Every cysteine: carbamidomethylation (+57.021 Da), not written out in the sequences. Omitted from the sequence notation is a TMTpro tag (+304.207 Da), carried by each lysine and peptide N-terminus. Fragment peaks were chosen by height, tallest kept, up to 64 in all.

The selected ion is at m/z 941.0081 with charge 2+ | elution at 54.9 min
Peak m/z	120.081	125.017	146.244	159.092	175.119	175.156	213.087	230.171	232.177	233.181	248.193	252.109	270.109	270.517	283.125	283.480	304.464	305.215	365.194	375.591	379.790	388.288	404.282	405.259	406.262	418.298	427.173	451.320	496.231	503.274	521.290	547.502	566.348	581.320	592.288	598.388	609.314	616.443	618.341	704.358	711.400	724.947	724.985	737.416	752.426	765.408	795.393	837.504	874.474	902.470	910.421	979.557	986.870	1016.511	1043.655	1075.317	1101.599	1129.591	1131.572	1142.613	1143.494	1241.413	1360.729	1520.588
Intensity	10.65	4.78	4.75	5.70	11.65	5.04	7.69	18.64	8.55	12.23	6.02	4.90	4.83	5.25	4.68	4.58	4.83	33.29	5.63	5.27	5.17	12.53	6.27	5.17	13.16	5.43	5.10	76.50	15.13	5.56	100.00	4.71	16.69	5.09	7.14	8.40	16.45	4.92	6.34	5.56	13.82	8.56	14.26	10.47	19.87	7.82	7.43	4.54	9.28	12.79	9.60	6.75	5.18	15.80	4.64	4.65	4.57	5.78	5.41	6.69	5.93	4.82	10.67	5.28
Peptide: TDPFHNIWDK
Confidence: near certain
Mods: only the fixed ones | Molecular formula: C75[13C]14H131N17[15N]4O23 | Neutral mass: 1880.002 Da
Fragment annotation:
| m/z | ion |
|---|---|
| 451.320 | y1 +K |
| 566.348 | y2 +D |
| 752.426 | y3 +W |
| 979.557 | y5 +NI |
| 1360.729 | y8 +PFH |
| 406.262 | b1 +T |
| 521.290 | b2 +D |
| 618.341 | b3 +P |
| 765.408 | b4 +F |
| 902.470 | b5 +H |
| 1016.511 | b6 +N |
| 1129.591 | b7 +I |
| 503.274 | b2-H2O |
| 737.416 | a4 |
| 874.474 | a5 |
| 1101.599 | a7 |
| 213.087 | int(DP) |
| 252.109 | int(HN) |
| 365.194 | int(HNI) |
| 496.231 | int(PFHN) |
| 609.314 | int(PFHNI) |
| 795.393 | int(PFHNIW) |
| 120.081 | imm F |
| 159.092 | imm W |
| 305.215 | cleaved tag |

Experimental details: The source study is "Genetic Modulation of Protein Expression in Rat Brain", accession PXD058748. Derived from Rattus norvegicus. Recorded for this sample: material: whole brain. Protease: trypsin. The fragmentation method was HCD, and the measurements were made on Orbitrap Fusion.